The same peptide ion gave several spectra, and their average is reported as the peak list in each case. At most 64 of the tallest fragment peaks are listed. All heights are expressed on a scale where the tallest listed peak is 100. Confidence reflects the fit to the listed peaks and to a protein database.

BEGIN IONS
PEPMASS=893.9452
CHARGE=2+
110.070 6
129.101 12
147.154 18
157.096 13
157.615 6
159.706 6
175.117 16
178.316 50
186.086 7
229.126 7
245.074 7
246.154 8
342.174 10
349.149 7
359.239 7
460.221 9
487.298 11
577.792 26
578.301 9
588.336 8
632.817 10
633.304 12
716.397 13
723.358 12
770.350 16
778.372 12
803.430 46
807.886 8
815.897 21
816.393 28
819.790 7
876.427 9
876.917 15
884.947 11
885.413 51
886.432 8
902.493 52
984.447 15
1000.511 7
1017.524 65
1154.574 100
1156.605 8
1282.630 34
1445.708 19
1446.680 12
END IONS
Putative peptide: GVGQYQHDVSQTQLAR 99%
Calculated monoisotopic mass: 1785.8758 Da
Cleavages seen: 13 of 15
Protein: Protein YhgF (yhgF, P46837)
Residues: 466-481
Fragment assignments:
175.117: y1
246.154: y2
359.239: y3
487.298: y4
588.336: y5
716.397: y6
803.430: y7
902.493: y8
1017.524: y9
1154.574: y10
577.792: y10 2+
1282.630: y11
1445.708: y12
723.358: y12 2+
815.897: y14 2+
157.096: b2
342.174: b4
633.304: b6
770.350: b7
984.447: b9
229.126: y2-NH3
1000.511: y9-NH3
632.817: y11-H2O 2+
778.372: y13-H2O 2+
129.101: a2
884.947: prec-H2O 2+
186.086: internal GQ
349.149: internal GQY
110.070: imm H
578.301: y10 2+ iso1
816.393: y14 2+ iso1

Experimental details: The sample derives from Escherichia coli. Fragmentation used: HCD.